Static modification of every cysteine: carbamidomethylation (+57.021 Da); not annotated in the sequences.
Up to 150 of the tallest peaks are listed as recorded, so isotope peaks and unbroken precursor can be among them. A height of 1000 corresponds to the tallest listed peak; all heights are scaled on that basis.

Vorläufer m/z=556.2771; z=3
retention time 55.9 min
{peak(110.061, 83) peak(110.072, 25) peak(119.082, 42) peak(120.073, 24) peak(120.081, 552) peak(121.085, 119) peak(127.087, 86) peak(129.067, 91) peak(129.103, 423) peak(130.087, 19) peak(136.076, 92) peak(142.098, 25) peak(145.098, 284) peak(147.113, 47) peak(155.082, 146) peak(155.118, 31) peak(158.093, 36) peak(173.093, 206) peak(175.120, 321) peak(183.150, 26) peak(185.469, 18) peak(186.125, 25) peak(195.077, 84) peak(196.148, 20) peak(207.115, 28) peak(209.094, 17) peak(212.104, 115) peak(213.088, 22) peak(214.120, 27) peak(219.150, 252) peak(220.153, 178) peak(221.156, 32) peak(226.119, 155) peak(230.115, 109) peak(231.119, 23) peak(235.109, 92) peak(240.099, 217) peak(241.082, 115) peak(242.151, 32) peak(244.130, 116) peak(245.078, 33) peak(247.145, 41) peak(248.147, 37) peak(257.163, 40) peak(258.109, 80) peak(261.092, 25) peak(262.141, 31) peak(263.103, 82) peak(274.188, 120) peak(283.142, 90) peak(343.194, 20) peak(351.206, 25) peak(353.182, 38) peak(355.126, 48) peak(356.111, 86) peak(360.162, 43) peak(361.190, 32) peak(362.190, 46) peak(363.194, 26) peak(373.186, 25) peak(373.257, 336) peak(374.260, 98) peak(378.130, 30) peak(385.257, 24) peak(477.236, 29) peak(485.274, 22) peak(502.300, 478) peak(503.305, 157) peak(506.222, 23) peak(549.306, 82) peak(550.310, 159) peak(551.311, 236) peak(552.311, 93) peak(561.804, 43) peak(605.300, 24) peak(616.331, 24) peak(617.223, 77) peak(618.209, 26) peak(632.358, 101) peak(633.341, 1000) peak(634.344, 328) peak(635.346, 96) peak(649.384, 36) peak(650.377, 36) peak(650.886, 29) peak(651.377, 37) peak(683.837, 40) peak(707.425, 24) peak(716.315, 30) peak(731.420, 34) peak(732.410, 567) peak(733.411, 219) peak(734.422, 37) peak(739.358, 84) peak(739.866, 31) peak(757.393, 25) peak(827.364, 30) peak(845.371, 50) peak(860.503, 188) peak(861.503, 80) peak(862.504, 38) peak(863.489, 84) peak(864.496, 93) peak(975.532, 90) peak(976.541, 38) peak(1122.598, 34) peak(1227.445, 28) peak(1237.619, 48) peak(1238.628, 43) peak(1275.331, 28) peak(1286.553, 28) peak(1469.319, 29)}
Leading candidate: ATQEDFDKVMQ[+0.9840]VVR
Estimated probability: 99%
Lower-ranked matches: none in contention
Modified residues: deamidation on Q11; Error: +3.7 ppm; Bond coverage: 12 of 13; Taxon: Homo sapiens; Observed mass: 1665.809 Da; Order taken from the database: A1-T2
Explained peaks: imm(F) 120.081 | imm(F) 13C 121.085 | a2 145.098 | b2-H2O 155.082 | y1-NH3 158.093 | b2 173.093 | y1 175.120 | internal-TQ-H2O 212.104 | internal-TQ 230.115 | internal-VM 231.119 | internal-DF-CO 235.109 | internal-QE-H2O 240.099 | internal-DK 244.130 | internal-ED 245.078 | y2-NH3 257.163 | internal-QE 258.109 | internal-MQ[+0.9840] 261.092 | internal-DF 263.103 | y2 274.188 | b3-H2O 283.142 | internal-VMQ[+0.9840] 360.162 | y3 373.257 | y3 13C 374.260 | internal-DFD 378.130 | y4-NH3 485.274 | y4 502.300 | y4 13C 503.305 | y9++ 561.804 | y5 633.341 | y5 13C 634.344 | y5 13C2 635.346 | y11++ 683.837 | y6 732.410 | y6 13C 733.411 | y12-NH3++ 739.358 | y12-NH3++ 13C 739.866 | y7 860.503 | y7 13C 861.503 | y7 13C2 862.504 | y8 975.532 | y8 13C 976.541 | y9 1122.598 | y10 1237.619 | y10 13C 1238.628

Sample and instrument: Organism of origin: Homo sapiens. Digestion of the proteins employed trypsin. Fragmentation technique: HCD.